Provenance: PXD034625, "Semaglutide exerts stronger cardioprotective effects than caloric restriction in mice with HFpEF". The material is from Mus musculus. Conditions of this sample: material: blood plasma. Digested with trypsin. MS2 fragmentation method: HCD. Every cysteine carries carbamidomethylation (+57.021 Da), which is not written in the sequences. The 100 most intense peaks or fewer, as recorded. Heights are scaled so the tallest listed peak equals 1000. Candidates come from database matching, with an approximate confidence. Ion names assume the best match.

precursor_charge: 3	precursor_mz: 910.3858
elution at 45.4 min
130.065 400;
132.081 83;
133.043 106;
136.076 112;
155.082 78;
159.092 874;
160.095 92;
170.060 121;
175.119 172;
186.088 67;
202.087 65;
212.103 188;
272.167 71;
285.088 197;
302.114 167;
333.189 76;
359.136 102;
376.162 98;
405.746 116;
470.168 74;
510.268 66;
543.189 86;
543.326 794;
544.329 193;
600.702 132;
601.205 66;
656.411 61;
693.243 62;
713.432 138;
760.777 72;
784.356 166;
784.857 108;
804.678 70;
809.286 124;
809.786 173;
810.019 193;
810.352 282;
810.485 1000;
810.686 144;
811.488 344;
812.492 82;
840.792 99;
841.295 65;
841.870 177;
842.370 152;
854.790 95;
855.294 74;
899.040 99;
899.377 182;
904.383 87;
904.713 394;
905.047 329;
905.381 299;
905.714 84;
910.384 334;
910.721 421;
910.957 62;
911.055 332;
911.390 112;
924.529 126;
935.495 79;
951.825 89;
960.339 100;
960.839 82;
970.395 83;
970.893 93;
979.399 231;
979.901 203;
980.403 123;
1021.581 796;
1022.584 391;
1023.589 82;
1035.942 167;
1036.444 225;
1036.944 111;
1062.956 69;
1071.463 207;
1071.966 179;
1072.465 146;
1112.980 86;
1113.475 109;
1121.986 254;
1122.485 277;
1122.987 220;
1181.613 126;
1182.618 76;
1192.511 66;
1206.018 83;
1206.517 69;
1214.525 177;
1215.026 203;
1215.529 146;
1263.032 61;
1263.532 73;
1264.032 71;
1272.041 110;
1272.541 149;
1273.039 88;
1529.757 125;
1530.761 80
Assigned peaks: y1+ at 175.119, y3+ at 333.189, y5+ at 543.326, y5++ at 272.167, y6+ at 656.411, y7+ at 713.432, y8+ at 810.485, y8++ at 405.746, y9+ at 924.529, y10+ at 1021.581, y11+ at 1181.613, y15+ at 1529.757, y17++ at 899.377, y18++ at 979.399, y19++ at 1035.942, y20++ at 1071.463, y21++ at 1121.986, y23++ at 1214.525, y23+++ at 810.019, y24++ at 1272.041, b2+ at 302.114, b3+ at 359.136, y18-H2O++ at 970.395, y21-H2O++ at 1112.980, y24-H2O++ at 1263.032, b4-NH3+ at 470.168, precursor-H2O+++ at 904.383, precursor-NH3+++ at 904.713, precursor+++ at 910.384, internal PG at 155.082, internal GQ at 186.088, internal PN at 212.103, C(cam) immonium at 133.043, Y immonium at 136.076, W immonium at 159.092, W immonium M+1 at 160.095, y5+ M+1 at 544.329, y23+++ M+1 at 810.352, y23+++ M+2 at 810.686, y8+ M+1 at 811.488, y8+ M+2 at 812.492, precursor-NH3+++ M+1 at 905.047, precursor-NH3+++ M+2 at 905.381, precursor-NH3+++ M+3 at 905.714, precursor+++ M+1 at 910.721, precursor+++ M+2 at 911.055, precursor+++ M+3 at 911.390, y18-H2O++ M+1 at 970.893, y18++ M+1 at 979.901, y18++ M+2 at 980.403, y10+ M+1 at 1022.584, y10+ M+2 at 1023.589, y19++ M+1 at 1036.444, y19++ M+2 at 1036.944, y20++ M+1 at 1071.966, y20++ M+2 at 1072.465, y21-H2O++ M+1 at 1113.475, y21++ M+1 at 1122.485, y21++ M+2 at 1122.987, y11+ M+1 at 1182.618, y23++ M+1 at 1215.026, y23++ M+2 at 1215.529, y24-H2O++ M+1 at 1263.532, y24-H2O++ M+2 at 1264.032, y24++ M+1 at 1272.541, y24++ M+2 at 1273.039, y15+ M+1 at 1530.761
Call: WDGQTAICDDGAGYCPNPGIPIGTR and a calcium ion in place of two protons (+37.947 Da), position not fixed by the fragments
Chance of being right: 0.90
Neutral mass: 2728.136 Da